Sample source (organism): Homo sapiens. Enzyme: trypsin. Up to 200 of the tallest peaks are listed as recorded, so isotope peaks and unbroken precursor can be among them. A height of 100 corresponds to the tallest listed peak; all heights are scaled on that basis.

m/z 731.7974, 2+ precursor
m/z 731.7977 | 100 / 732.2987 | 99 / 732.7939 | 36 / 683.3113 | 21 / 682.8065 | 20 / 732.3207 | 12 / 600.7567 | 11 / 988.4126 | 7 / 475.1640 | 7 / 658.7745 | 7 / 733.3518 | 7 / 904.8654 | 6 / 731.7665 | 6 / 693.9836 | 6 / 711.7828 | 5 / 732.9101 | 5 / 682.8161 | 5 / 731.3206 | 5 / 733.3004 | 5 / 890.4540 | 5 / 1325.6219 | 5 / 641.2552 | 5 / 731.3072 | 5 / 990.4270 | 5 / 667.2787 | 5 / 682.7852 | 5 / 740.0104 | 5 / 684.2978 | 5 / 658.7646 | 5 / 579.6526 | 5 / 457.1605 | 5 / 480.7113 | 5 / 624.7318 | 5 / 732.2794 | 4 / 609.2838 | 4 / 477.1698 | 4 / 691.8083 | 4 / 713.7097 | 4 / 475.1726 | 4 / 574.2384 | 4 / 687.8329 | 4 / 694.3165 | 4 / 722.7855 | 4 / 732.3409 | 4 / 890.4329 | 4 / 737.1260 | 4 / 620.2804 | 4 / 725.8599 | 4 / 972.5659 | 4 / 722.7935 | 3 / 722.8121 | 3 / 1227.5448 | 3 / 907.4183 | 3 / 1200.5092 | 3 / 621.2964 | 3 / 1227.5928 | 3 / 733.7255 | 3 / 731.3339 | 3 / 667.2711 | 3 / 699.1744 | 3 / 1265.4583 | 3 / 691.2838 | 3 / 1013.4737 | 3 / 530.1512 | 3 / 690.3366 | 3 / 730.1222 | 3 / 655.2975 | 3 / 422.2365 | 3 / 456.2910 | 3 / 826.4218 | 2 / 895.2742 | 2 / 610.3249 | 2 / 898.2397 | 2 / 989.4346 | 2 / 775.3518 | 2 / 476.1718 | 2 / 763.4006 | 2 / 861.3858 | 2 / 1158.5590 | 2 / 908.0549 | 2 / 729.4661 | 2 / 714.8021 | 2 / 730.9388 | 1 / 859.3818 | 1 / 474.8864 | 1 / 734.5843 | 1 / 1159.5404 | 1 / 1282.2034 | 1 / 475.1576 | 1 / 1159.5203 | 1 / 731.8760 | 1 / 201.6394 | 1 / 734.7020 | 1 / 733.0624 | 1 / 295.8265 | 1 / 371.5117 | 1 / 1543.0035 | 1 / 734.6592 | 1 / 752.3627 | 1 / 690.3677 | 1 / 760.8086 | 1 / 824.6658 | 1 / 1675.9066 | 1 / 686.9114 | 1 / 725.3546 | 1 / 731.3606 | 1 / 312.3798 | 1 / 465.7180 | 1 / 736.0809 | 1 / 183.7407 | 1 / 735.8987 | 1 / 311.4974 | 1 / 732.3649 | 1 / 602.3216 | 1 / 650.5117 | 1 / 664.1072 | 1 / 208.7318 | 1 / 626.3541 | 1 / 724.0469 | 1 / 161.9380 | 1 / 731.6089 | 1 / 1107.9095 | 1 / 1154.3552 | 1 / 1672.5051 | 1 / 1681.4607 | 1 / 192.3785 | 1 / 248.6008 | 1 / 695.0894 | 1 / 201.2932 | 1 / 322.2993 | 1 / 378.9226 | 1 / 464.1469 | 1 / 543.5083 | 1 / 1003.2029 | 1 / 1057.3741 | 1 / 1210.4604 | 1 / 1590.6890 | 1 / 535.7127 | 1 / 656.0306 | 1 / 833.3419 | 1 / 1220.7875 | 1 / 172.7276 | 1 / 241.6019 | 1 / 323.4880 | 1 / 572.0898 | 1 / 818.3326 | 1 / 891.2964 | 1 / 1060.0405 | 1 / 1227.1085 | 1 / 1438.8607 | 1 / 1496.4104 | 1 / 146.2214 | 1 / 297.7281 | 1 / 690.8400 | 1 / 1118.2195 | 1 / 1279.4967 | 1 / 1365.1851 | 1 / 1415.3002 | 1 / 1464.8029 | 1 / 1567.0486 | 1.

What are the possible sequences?
HS[Phospho]EGLREVPDDE
Conf.: 99%

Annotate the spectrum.
  475.1640 y4
  574.2384 y5
  859.3818 y7
  988.4126 b8
  1200.5092 b10
  600.7567 b10^2
  457.1605 y4-18
  1227.5448 y11-98
  890.4540 b8-98
  609.2838 b11-98^2
  682.8065 p-98^2
  722.7935 p-18^2
  731.7977 p^2
  476.1718 y4 M+1
  683.3113 p-98^2 M+1
  732.2987 p^2 M+1

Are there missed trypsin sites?
1 missed, following R6.

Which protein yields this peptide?
MTOR-associated protein MEAK7 (MEAK7, Q6P9B6), residues 445 to 456.

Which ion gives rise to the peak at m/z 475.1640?
The signal at m/z 475.1640 corresponds to y4, namely the last 4 residues (PDDE), charge 1+.